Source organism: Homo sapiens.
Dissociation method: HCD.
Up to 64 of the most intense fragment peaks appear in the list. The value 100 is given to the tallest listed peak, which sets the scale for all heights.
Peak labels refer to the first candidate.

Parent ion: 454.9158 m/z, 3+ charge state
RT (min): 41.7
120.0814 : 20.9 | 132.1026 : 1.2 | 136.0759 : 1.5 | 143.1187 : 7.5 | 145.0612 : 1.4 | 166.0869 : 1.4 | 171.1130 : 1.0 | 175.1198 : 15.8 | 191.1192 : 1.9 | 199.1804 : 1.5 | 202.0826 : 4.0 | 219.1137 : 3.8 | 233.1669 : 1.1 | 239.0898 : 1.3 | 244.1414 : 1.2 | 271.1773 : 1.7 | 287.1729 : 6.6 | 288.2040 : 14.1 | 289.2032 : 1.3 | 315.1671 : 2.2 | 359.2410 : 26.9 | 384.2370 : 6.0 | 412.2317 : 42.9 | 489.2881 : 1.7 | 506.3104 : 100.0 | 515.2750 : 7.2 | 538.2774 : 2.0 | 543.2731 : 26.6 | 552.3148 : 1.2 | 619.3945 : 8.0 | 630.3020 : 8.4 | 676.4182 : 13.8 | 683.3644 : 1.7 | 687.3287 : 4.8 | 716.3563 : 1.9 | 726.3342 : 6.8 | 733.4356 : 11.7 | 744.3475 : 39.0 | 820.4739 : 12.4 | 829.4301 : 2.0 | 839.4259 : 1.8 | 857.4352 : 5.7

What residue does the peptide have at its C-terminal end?
Arginine (R)

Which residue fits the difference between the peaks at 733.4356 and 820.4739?
The interval measures 87.0383 and matches serine (S), residue mass 87.0320.

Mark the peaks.
Imm-F (120.0814); internal GI-CO (143.1187); internal SG (145.0612); internal GI (171.1130); y1 (175.1198); internal FA-CO (191.1192); internal SGG (202.0826); internal FA (219.1137); b2 (244.1414); y2-NH3 (271.1773); y2 (288.2040); internal SGGI (315.1671); y3 (359.2410); a4 (384.2370); b4 (412.2317); y4-NH3 (489.2881); y4 (506.3104); a5 (515.2750); b11(2+) (538.2774); b5 (543.2731); y5 (619.3945); b6 (630.3020); y6 (676.4182); b7 (687.3287); a8 (716.3563); b8-H2O (726.3342); y7 (733.4356); b8 (744.3475); y8 (820.4739); b9-H2O (839.4259); b9 (857.4352)

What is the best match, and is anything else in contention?
RSPAMSGGIFAIR
Conf.: firm
Runners-up: n/a

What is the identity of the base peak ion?
The ion observed at m/z 506.3104 is y4. It represents the last 4 residues (FAIR), charge 1+.